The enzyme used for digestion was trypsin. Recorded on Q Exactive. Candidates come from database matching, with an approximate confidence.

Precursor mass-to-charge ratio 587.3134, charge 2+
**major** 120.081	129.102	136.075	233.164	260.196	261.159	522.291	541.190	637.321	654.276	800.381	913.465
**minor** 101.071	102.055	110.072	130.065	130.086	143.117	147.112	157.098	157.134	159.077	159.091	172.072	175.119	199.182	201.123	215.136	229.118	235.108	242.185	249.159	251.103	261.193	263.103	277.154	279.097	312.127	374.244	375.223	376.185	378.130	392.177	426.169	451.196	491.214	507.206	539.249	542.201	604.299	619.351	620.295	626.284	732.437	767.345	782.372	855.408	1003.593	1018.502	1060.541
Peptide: LFLYDFDLK
Probability: 0.99
Molecular formula: C59H84N10O15 | Calculated monoisotopic mass: 1172.6118 Da | Mass error: +0.4 ppm | Matched intensity: 89% | Order not shown by the fragments: none
Peak annotations: 147.112 y1, 260.196 y2, 375.223 y3, 522.291 y4, 637.321 y5, 800.381 y6, 913.465 y7, 1060.541 y8, 261.159 b2, 374.244 b3, 129.102 y1-H2O, 130.086 y1-NH3, 242.185 y2-H2O, 620.295 y5-NH3, 782.372 y6-H2O, 392.177 y6-NH3²⁺, 233.164 a2, 201.123 DL-CO internal, 229.118 DL internal, 235.108 DF-CO internal, 249.159 LY-CO internal, 251.103 YD-CO internal, 263.103 DF internal, 277.154 LY internal, 279.097 YD internal, 376.185 FDL internal, 378.130 DFD internal, 426.169 YDF internal, 491.214 DFDL internal, 539.249 FLYD internal, 541.190 YDFD internal, 120.081 imm(F), 136.075 imm(Y)